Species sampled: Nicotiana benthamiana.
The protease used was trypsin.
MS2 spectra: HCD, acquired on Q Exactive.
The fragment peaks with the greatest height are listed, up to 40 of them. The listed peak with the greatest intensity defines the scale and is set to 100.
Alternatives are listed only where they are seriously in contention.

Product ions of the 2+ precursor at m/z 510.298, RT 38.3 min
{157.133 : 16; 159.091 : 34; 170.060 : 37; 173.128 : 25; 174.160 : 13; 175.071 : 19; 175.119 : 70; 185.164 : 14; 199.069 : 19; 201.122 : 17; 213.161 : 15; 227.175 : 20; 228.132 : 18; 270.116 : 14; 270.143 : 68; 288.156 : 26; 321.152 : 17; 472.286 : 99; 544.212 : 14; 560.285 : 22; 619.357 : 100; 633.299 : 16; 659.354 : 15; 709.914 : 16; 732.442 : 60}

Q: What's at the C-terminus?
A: R (arginine).

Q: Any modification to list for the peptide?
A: No reportable modification.

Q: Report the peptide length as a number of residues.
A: The peptide has 9 residues.

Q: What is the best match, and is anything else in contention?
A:
1) SSLLFPSLR, confident, 99%

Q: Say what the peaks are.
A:
| m/z | ion |
|---|---|
| 619.357 | y5 |
| 472.286 | y4 |
| 175.119 | y1 |
| 270.143 | b3-H2O |
| 732.442 | y6 |
| 288.156 | b3 |
| 173.128 | internal-SL-CO |
| 227.175 | internal-LL |
| 175.071 | b2 |
| 228.132 | y4-NH3^2+ |
| 201.122 | internal-SL |